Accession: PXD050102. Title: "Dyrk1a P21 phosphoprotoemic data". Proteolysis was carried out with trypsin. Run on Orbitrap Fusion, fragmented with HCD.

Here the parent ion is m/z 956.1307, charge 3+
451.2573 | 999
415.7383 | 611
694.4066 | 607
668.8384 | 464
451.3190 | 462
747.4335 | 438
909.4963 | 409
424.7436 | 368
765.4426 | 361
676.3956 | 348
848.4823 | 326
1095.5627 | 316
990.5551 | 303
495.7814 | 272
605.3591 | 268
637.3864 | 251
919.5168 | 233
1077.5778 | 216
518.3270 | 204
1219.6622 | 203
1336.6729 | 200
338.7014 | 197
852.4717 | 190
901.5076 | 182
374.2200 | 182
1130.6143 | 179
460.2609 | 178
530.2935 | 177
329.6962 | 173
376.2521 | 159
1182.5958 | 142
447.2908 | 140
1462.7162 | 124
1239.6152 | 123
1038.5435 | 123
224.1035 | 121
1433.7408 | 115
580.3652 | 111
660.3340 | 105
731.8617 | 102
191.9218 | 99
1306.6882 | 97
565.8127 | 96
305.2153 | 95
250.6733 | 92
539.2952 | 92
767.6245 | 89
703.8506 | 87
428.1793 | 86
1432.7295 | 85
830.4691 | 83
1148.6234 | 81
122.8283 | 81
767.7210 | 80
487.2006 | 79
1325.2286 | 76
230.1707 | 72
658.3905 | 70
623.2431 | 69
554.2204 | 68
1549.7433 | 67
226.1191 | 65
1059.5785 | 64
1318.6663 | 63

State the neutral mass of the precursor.
It is 2865.370 Da, since (m/z − 1.00728) × 3 gives that value.

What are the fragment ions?
y1 +K(+304.21) = 451.3190, y2 +E = 580.3652, y3 +G = 637.3864, y4 +G = 694.4066, y5 +A = 765.4426, y6 +S = 852.4717, y7 +G = 909.4963, y8 +E = 1038.5435, y9 +G = 1095.5627, y10 +S = 1182.5958, y11 +G = 1239.6152, y12 +P = 1336.6729, y12²⁺ = 668.8384, b1 +(+304.21)-A = 376.2521, b2 +A = 447.2908, b3 +A = 518.3270, b4 +S = 605.3591, b5 +A = 676.3956, b6 +A = 747.4335, b7 +T = 848.4823, b8 +A = 919.5168, b9 +A = 990.5551, b10 +S = 1077.5778, b11 +A = 1148.6234, b12 +A = 1219.6622, b13 +S = 1306.6882, y4-H2O²⁺ = 338.7014, y5-H2O²⁺ = 374.2200, y12-H2O = 1318.6663, y14-H3PO4 = 1462.7162, y14-H3PO4²⁺ = 731.8617, y15-H3PO4 = 1549.7433, b5-H2O = 658.3905, b7-H2O = 830.4691, b8-H2O = 901.5076, b10-H2O = 1059.5785, b11-H2O = 1130.6143, b15-H3PO4 = 1432.7295, PGSGE internal = 428.1793, intact tag = 305.2153, b15-H3PO4 13C = 1433.7408

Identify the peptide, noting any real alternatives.
(+304.21)-AAASAATAASAASGS(+79.97)PGSGEGSAGGEK(+304.21)
Certainty: very high, 98%
Alternatives: n/a